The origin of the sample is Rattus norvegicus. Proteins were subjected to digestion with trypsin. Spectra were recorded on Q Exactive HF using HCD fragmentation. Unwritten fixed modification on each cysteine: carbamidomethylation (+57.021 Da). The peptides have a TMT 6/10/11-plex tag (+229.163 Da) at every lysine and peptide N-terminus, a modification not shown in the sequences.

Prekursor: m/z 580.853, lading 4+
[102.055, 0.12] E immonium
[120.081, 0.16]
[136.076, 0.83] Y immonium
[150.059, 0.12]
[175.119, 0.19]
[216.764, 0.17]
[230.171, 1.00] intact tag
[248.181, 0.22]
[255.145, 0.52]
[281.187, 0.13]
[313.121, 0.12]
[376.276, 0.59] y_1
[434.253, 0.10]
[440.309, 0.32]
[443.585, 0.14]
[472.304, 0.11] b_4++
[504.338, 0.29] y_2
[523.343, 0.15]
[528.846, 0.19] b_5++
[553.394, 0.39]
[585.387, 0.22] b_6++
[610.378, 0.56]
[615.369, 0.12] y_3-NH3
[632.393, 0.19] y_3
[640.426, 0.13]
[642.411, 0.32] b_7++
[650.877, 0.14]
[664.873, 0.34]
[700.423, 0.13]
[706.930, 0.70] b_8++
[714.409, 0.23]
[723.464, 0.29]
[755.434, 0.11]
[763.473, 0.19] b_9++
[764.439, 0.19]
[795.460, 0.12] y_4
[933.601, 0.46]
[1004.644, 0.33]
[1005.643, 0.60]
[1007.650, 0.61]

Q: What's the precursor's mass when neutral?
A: Subtract 1.00728 from the m/z and multiply the result by 4: 2319.383 Da.

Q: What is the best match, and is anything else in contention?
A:
#1 QKVEILNELYQQK (prob. 0.99)

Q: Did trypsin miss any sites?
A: n = 1; after K2.